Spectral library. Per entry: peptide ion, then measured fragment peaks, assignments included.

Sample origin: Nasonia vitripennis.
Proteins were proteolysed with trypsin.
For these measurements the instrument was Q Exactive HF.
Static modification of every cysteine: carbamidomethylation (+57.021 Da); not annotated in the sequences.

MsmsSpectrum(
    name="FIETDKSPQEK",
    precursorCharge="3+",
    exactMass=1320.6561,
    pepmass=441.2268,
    masses=[120.081, 233.164, 129.102, 522.253, 588.298, 501.265, 615.382, 531.257, 431.749, 147.113, 249.097, 200.139, 466.734, 587.801, 502.298, 274.187, 258.143, 513.244, 221.102, 226.119, 261.159, 932.470, 831.415, 215.139, 130.086, 243.133, 362.180, 403.228, 543.239, 276.155, 716.391, 248.113, 175.119, 220.119, 652.324, 376.722, 586.295, 185.092, 244.128, 377.218],
    heights=[100, 62, 40, 37, 30, 20, 20, 18, 17, 17, 16, 15, 15, 13, 12, 11, 10, 9, 9, 8, 8, 8, 8, 8, 8, 7, 7, 7, 6, 6, 6, 6, 6, 5, 5, 5, 5, 5, 4, 4],
    assignment=["F immonium", "a2", "y1-H2O", "y9-H2O++", "y5", "y4", "", "y9++", "", "y1", "", "", "y8++", "y10++", "", "", "y2-H2O", "", "", "int(PQ)", "b2", "y8", "y7", "int(IE-CO)", "y1-NH3", "int(IE)", "", "", "", "y2", "y6", "", "", "", "", "", "", "int(SP)", "int(DK)", ""]
)
Certainty: 0.99

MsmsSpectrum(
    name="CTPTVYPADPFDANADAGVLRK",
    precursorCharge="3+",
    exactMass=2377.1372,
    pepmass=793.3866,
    masses=[828.919, 1373.714, 910.450, 687.361, 234.090, 298.176, 643.420, 262.085, 1656.830, 280.165, 284.124, 171.076, 1014.580, 744.355, 1129.596, 1059.033, 447.186, 461.239, 433.245, 199.107, 189.069, 181.097, 758.451, 943.532, 1128.597, 744.872, 643.269, 541.242, 360.155, 171.113, 572.386, 959.986, 442.175, 820.398, 565.303, 322.215, 1488.750, 1559.780, 216.079, 706.359],
    heights=[100, 62, 62, 60, 54, 39, 37, 36, 35, 34, 31, 29, 27, 26, 26, 23, 23, 22, 22, 22, 21, 20, 19, 15, 14, 14, 14, 14, 12, 11, 11, 10, 9, 9, 8, 7, 7, 7, 7, 7],
    assignment=["y16++", "y13", "y17++", "y13++", "a2", "int(PTV)", "y6", "b2", "y16", "int(PTV-H2O)", "int(PAD)", "", "", "", "y11", "y20++", "int(YPAD)", "int(PTVY)", "", "int(TP)", "", "int(TP-H2O)", "y7", "y9", "", "y14++", "int(PADPFD)", "b5-H2O", "int(DPF)", "int(TP-CO)", "y5", "y18++", "b4-H2O", "y16-NH3++", "y11++", "y6++", "y14", "y15", "", "y20+++"]
)
Certainty: 0.99

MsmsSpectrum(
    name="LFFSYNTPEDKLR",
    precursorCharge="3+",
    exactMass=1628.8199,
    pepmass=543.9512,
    masses=[120.081, 233.164, 757.419, 136.075, 129.102, 329.149, 183.149, 876.479, 972.506, 261.159, 215.139, 175.119, 187.144, 648.370, 147.113, 685.339, 858.462, 326.169, 611.807, 244.165, 223.107, 779.375, 235.107, 692.342, 628.343, 207.113, 211.143, 416.299, 185.164, 763.395, 288.202, 226.154, 568.291, 216.097, 989.569, 676.833, 267.148, 676.329, 762.388, 761.455],
    heights=[100, 49, 44, 39, 32, 23, 22, 17, 16, 16, 16, 15, 14, 13, 13, 12, 12, 12, 10, 9, 9, 9, 9, 9, 8, 8, 7, 7, 7, 7, 7, 7, 7, 7, 7, 7, 6, 6, 6, 6],
    assignment=["F immonium", "a2", "y6", "Y immonium", "", "", "", "", "y8", "b2", "", "y1", "", "", "", "y11++", "y7", "", "y10++", "", "", "", "int(FS)", "", "", "int(FS-CO)", "", "y3", "", "", "y2", "", "y9++", "int(NT)", "", "y11-NH3++", "", "y11-H2O++", "", ""]
)
Certainty: 0.90